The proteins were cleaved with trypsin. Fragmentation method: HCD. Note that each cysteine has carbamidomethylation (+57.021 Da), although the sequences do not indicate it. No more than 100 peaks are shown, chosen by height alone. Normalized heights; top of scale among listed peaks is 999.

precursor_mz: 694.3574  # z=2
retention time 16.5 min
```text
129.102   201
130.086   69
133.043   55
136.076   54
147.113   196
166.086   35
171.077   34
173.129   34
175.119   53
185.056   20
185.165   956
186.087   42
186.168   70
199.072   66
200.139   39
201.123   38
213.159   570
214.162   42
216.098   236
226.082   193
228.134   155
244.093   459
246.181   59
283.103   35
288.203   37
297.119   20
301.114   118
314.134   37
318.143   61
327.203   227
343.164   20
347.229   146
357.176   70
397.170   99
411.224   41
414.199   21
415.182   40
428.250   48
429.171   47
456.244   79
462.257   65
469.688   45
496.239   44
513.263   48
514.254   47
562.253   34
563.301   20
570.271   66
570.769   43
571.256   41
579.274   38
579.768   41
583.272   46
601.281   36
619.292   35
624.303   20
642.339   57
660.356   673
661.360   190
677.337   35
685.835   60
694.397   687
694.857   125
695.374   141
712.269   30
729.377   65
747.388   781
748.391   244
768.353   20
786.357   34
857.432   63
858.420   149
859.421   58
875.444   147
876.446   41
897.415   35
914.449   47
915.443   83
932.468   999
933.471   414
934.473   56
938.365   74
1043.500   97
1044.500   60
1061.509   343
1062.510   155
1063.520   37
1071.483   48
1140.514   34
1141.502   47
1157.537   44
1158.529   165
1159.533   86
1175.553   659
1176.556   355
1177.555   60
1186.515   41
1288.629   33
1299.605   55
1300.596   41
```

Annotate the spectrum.
147.113 -> y_1 +K | 246.181 -> y_2 +V | 347.229 -> y_3 +T | 462.257 -> y_4 +D | 563.301 -> y_5 +T | 660.356 -> y_6 +P | 747.388 -> y_7 +S | 875.444 -> y_8 +Q | 932.468 -> y_9 +G | 1061.509 -> y_10 +E | 1175.553 -> y_11 +N | 1288.629 -> y_12 +L | 213.159 -> b_2 +VL | 327.203 -> b_3 +N | 456.244 -> b_4 +E | 513.263 -> b_5 +G | 129.102 -> y_1-H2O | 130.086 -> y_1-NH3 | 642.339 -> y_6-H2O | 729.377 -> y_7-H2O | 857.432 -> y_8-H2O | 858.420 -> y_8-NH3 | 914.449 -> y_9-H2O | 915.443 -> y_9-NH3 | 1043.500 -> y_10-H2O | 1157.537 -> y_11-H2O | 1158.529 -> y_11-NH3 | 579.274 -> y_11-H2O^2 | 579.768 -> y_11-NH3^2 | 496.239 -> b_5-NH3 | 624.303 -> b_6-NH3 | 185.165 -> a_2 | 428.250 -> a_4 | 173.129 -> int(TV-CO) | 186.087 -> int(GQ) | 200.139 -> int(LN-CO) | 201.123 -> int(TV) | 216.098 -> int(QS) | 226.082 -> int(NE-H2O) | 228.134 -> int(LN) | 244.093 -> int(NE) | 283.103 -> int(NEG-H2O) | 301.114 -> int(NEG) | 314.134 -> int(PTD) | 357.176 -> int(LNE) | 414.199 -> int(LNEG) | 415.182 -> int(PTDT) | 429.171 -> int(NEGQ) | 514.254 -> int(PTDTV) | 186.168 -> a_2 isotope | 214.162 -> b_2 isotope | 661.360 -> y_6 isotope | 748.391 -> y_7 isotope | 859.421 -> y_8-NH3 isotope | 876.446 -> y_8 isotope | 933.471 -> y_9 isotope | 934.473 -> y_9 2nd isotope | 1044.500 -> y_10-H2O isotope | 1062.510 -> y_10 isotope | 1063.520 -> y_10 2nd isotope | 1159.533 -> y_11-NH3 isotope | 1176.556 -> y_11 isotope | 1177.555 -> y_11 2nd isotope

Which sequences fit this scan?
VLNEGQSPTDTVK
Confidence: near certain, 99%